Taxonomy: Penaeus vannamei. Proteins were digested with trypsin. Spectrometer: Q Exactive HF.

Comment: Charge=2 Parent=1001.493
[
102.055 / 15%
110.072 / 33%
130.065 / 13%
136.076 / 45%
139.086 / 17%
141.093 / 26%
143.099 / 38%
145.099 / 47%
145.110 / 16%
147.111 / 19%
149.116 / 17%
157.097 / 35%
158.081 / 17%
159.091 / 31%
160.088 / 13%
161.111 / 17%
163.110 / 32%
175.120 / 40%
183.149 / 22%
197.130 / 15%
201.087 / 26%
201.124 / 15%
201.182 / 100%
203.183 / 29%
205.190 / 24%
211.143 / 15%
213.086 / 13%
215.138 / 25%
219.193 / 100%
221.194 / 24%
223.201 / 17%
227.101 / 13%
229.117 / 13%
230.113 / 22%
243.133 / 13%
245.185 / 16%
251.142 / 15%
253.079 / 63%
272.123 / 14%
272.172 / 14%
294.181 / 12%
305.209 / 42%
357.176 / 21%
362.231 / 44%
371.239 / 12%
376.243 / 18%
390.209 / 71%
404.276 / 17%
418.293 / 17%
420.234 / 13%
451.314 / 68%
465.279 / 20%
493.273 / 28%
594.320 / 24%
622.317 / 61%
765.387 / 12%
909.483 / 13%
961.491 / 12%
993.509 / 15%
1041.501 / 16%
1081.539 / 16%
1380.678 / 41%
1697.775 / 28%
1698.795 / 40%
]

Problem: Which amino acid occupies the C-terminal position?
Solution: Arginine (R)

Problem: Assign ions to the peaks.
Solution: 390.209 = y4; 622.317 = b3; 362.231 = b1; 1380.678 = y12; 175.120 = y1; 493.273 = b2; 594.320 = a3; 465.279 = a2; 1041.501 = y9; 102.055 = imm(E); 765.387 = y7; 961.491 = b6

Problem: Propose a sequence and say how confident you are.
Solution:
1. (+304.21)-GMEPLEFELFDASGR (prob. 0.99)

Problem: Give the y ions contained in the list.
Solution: y1, y4, y7, y9 and y12.

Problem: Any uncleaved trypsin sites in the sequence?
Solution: No.

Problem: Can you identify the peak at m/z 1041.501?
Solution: The peak at m/z 1041.501 is the ion y9, which here means the last 9 residues (FELFDASGR), charge 1+.

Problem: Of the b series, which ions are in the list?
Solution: b1, b2, b3 and b6.